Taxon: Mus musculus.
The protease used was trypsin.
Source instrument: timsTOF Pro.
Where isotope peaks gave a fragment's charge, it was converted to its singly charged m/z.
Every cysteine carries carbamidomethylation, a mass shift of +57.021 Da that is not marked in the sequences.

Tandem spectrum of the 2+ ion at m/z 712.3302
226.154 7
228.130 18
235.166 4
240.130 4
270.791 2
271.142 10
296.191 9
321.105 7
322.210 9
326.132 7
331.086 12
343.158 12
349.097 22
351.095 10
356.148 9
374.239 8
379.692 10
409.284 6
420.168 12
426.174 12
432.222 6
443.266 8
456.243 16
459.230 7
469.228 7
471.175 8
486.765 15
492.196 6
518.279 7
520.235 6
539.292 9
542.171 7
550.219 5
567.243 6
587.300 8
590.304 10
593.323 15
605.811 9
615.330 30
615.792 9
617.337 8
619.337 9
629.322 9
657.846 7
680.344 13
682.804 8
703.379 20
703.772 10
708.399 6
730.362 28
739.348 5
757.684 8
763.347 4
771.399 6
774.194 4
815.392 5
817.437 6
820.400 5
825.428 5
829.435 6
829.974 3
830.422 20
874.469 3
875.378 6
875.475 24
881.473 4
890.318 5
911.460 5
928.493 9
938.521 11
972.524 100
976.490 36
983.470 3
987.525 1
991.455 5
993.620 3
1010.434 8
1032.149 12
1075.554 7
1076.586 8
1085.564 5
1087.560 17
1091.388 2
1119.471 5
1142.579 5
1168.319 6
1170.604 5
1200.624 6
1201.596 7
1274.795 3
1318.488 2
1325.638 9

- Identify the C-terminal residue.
  Lysine, symbol K.

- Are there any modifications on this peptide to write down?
  Nope.

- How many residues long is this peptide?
  Residues: 12.

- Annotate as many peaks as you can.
  518.279 (y4); 615.330 (y5); 730.362 (y6); 829.435 (y7); 976.490 (y8); 1075.554 (y9); 349.097 (b3); 331.086 (b3-H2O); 321.105 (a3)

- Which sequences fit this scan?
  1. CGMVFVDPEELK (prob. 99%)

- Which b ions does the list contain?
  b3.

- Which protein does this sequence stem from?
  Dynein, axonemal, heavy chain 6 (Dnah6, E9Q0B6), residues 1888 to 1899.

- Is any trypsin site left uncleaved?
  No.

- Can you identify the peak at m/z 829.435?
  The peak at m/z 829.435 is assigned to y7, which represents the last 7 residues (VDPEELK), charge 1+.